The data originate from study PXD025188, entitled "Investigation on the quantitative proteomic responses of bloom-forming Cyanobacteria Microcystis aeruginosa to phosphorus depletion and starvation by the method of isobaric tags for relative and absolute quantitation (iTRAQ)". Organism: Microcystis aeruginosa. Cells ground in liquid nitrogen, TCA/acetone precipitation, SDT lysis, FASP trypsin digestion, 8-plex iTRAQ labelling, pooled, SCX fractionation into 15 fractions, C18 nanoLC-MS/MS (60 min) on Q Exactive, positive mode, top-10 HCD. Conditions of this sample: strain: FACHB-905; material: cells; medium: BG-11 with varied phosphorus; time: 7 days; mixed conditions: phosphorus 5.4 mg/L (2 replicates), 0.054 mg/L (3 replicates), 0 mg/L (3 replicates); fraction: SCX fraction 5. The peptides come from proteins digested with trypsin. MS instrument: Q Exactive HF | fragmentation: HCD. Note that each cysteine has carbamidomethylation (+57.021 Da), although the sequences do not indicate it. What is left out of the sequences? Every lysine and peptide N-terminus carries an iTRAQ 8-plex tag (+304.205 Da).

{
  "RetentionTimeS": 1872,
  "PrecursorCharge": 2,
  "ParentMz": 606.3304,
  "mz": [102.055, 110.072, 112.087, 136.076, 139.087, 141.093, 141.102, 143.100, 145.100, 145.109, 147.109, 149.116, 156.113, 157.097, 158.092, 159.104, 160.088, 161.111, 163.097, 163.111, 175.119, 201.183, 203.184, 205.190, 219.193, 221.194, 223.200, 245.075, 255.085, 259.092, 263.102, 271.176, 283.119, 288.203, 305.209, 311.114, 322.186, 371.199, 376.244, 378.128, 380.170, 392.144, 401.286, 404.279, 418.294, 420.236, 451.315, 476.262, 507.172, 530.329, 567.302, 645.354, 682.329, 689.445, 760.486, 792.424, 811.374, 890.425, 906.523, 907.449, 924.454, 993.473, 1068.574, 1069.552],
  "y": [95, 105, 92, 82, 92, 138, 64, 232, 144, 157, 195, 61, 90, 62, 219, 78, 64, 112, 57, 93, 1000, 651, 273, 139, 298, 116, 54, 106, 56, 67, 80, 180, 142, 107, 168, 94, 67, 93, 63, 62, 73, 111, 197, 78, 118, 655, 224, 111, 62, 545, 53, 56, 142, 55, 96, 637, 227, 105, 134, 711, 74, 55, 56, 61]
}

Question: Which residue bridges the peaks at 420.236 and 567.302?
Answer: The gap amounts to 147.066; the matching residue is phenylalanine (F) at residue mass 147.068.

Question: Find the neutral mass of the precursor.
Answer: With 1.00728 as the proton mass, (m/z − 1.00728) × 2 = 1210.646 Da.

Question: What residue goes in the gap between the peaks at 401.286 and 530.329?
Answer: The match is glutamate (E): gap 129.043, residue mass 129.043.

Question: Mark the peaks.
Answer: 175.119 [y1 +R], 288.203 [y2 +L], 401.286 [y3 +I], 530.329 [y4 +E], 645.354 [y5 +N[+0.9840]], 792.424 [y6 +F], 420.236 [b1 +N[+0.9840]], 567.302 [b2 +F], 682.329 [b3 +N[+0.9840]], 811.374 [b4 +E], 924.454 [b5 +I], 158.092 [y1-NH3], 271.176 [y2-NH3], 907.449 [b5-NH3], 245.075 [internal-N[+0.9840]E], 263.102 [internal-FN[+0.9840]], 392.144 [internal-FN[+0.9840]E], 102.055 [immonium E], 112.087 [immonium R-NH3], 305.209 [intact tag]

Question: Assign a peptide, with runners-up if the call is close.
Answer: N[+0.9840]FN[+0.9840]EILR
Est. probability: 90%
Not ruled out: N[+0.9840]FN[+0.9840]ELLR, 5%
These differ only by I and L, which have the same mass.